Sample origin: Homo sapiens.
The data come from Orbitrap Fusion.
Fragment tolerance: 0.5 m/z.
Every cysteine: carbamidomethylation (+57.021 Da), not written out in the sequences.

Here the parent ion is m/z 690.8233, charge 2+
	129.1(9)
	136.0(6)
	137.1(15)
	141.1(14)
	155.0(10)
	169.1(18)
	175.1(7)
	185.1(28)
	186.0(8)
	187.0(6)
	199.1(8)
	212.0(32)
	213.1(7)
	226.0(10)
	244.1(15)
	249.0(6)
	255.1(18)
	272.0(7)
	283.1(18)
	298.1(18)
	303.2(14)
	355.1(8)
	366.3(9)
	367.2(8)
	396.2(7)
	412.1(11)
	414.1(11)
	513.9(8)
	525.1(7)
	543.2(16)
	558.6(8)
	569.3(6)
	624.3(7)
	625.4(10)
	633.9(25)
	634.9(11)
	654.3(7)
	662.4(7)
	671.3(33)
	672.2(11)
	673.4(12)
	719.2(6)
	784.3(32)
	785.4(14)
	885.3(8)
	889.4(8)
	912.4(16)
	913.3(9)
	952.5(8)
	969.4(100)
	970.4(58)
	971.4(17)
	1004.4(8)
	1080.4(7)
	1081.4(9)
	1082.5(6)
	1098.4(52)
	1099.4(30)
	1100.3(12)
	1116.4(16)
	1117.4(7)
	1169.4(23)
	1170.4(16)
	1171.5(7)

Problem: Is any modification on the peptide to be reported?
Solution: Yes, this peptide carries a heavy SILAC label on R13.

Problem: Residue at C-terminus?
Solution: Arginine (R)

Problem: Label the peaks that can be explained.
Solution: 185.1 y1 | 212.0 b3 | 255.1 a4 | 283.1 b4 | 396.2 y3-H2O | 412.1 b5 | 414.1 y3 | 525.1 y4-H2O | 543.2 y4 | 633.9 y11²⁺ | 654.3 y5-NH3 | 662.4 y12²⁺ | 671.3 y5 | 672.2 y5+i | 784.3 y6 | 785.4 y6+i | 912.4 y7 | 913.3 y7+i | 952.5 y8-NH3 | 969.4 y8 | 970.4 y8+i | 1080.4 y9-H2O | 1081.4 b11 | 1082.5 b11+i | 1098.4 y9 | 1099.4 y9+i | 1169.4 y10 | 1170.4 y10+i

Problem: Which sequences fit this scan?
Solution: GGPAEGQLQENDR[Label:13C(6)15N(4)]
Match confidence: 0.99
Runners-up: none close